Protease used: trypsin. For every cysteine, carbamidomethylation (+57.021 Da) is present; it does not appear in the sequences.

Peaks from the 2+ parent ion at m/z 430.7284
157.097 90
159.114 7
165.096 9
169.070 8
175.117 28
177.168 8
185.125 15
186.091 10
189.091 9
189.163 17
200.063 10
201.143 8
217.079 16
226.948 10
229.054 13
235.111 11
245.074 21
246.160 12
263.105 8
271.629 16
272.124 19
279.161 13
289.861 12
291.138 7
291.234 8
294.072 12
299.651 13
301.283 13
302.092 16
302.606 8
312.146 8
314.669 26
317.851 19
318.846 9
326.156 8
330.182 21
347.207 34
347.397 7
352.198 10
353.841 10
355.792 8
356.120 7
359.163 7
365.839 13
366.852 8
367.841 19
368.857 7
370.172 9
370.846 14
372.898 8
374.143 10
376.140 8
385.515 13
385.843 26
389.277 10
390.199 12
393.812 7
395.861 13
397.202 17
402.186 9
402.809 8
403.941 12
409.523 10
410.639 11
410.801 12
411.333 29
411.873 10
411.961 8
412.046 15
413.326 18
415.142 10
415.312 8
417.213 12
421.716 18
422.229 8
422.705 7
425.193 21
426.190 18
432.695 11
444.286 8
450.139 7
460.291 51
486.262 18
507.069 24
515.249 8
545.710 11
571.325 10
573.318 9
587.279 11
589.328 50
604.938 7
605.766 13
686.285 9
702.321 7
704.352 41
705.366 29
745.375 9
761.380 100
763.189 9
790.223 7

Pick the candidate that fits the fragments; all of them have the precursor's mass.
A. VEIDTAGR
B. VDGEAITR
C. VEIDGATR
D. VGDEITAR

VGDEITAR, listed as D.

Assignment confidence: near certain, 99%
Fragment annotation: {"157.097": "b2", "175.117": "y1", "246.160": "y2", "272.124": "b3", "330.182": "y3-NH3", "347.207": "y3", "421.716": "p-H2O++", "460.291": "y4", "571.325": "y5-H2O", "589.328": "y5", "704.352": "y6", "761.380": "y7"}